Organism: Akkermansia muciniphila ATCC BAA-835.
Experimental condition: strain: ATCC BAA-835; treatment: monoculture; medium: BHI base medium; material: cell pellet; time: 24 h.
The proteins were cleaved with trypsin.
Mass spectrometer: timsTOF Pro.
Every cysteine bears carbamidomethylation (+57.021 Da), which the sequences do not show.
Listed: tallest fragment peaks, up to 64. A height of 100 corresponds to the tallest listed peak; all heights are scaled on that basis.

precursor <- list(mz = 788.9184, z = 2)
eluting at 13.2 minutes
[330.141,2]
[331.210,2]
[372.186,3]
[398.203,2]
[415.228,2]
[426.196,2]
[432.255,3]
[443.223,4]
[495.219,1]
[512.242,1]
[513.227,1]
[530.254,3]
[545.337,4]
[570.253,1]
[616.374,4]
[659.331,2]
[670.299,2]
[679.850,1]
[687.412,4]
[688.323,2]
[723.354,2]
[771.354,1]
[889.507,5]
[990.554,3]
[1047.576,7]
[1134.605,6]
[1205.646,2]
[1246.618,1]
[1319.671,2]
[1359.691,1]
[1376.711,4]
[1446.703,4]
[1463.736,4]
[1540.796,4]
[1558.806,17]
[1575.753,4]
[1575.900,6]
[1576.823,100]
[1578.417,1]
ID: LSGNASGTTTAALTGVR, probability 99%
Formula: C64H113N21O25; Calculated monoisotopic mass: 1575.8216 Da; Mass error: +0.4 ppm; Share of listed intensity explained: 80%; Bond coverage: 12 of 16; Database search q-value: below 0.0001; Protein's organism: Akkermansia muciniphila; Measured neutral mass: 1575.822 Da
Explained peaks:
[330.141,2] internal-SGNA
[331.210,2] y3+
[372.186,3] b4+
[398.203,2] n/a
[415.228,2] y4-NH3+
[426.196,2] b5-NH3+
[432.255,3] y4+
[443.223,4] b5+
[495.219,1] n/a
[512.242,1] b6-H2O+
[513.227,1] b6-NH3+
[530.254,3] b6+
[545.337,4] y5+
[570.253,1] b7-NH3+
[616.374,4] y6+
[659.331,2] n/a
[670.299,2] n/a
[679.850,1] y15-H2O++
[687.412,4] y7+
[688.323,2] b8+
[723.354,2] n/a
[771.354,1] b9-H2O+
[889.507,5] y9+
[990.554,3] y10+
[1047.576,7] y11+
[1134.605,6] y12+
[1205.646,2] y13+
[1246.618,1] b14+
[1319.671,2] n/a
[1359.691,1] y15-NH3+
[1376.711,4] y15+
[1446.703,4] y16-NH3+
[1463.736,4] y16+
[1540.796,4] n/a
[1558.806,17] n/a
[1575.753,4] n/a
[1575.900,6] n/a
[1576.823,100] parent+
[1578.417,1] n/a